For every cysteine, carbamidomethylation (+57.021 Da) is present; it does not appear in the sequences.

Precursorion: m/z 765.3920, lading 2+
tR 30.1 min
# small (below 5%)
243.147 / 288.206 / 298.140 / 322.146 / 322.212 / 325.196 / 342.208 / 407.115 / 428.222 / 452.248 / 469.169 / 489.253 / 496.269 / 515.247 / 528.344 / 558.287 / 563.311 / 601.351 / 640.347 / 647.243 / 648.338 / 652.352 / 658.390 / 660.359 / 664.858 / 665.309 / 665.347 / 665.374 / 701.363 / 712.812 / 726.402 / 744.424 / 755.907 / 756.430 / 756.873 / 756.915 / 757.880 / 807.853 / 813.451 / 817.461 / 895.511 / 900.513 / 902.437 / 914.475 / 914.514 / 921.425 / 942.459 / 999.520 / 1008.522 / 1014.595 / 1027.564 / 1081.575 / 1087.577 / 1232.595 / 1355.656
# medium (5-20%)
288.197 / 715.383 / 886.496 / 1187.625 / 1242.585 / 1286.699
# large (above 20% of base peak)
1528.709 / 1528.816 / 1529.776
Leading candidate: GADGNALFRQPDLR, probability 80%
Peak annotations:
p: 1529.776
y11: 1286.699
b12: 1242.585
b6-NH3: 469.169
y7-NH3: 914.475
y2: 288.206
b13: 1355.656
y8-NH3: 1027.564
p-NH3++: 756.873
b9: 902.437
y12++: 701.363

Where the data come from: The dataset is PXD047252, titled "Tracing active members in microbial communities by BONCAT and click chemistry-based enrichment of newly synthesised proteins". Species in the dataset: Saccharomyces cerevisiae and Escherichia coli str. K-12 substr. W3110. Recorded for this sample: extract: newly synthesised protein eluate (amino acid-blocked streptavidin beads). Protease: trypsin. Instrument of acquisition: Bruker Daltonics timsTOF series.